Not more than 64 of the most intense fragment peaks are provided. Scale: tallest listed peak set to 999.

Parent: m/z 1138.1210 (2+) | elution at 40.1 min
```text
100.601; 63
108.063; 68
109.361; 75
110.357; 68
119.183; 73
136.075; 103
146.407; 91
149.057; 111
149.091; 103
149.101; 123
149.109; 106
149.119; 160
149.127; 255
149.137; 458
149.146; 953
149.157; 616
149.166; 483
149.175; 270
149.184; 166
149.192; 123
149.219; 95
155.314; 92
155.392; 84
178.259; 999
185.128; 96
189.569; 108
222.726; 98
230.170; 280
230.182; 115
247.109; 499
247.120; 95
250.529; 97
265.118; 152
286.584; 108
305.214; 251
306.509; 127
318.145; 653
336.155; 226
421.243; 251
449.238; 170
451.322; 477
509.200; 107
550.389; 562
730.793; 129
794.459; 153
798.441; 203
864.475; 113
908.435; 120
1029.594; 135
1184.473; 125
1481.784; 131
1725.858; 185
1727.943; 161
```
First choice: YTALVDQEEK[+304.2071]EDVK[+304.2071]
ID confidence: 99%
Molecular formula: C88[13C]14H165N19[15N]4O34
Theoretical neutral mass: 2274.2240 Da
Precursor error: +1.5 ppm
Bond coverage: 7 of 13
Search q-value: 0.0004
Protein match: ATP synthase peripheral stalk subunit d, mitochondrial (Atp5pd, Q9DCX2)
Location: 86-99
Neutral mass: 2274.227 Da
Stretches of unproven order: Y1-T2, D6-K10, E11-D12
Labelled peaks:
- 136.075: Y immonium
- 247.109: b2-H2O
- 265.118: b2
- 305.214: whole tag
- 318.145: b3-H2O
- 336.155: b3
- 421.243: a4
- 449.238: b4
- 451.322: y1
- 550.389: y2
- 794.459: y4
- 798.441: y8-NH3++
- 864.475: y9++
- 1481.784: b10
- 1725.858: b12
- 1727.943: y9

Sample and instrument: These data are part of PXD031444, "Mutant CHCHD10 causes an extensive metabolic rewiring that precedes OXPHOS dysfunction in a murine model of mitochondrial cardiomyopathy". Sample: Mus musculus. The sample: material: heart. Cleavage enzyme: trypsin. How were the spectra acquired? On Orbitrap Fusion Lumos, using HCD.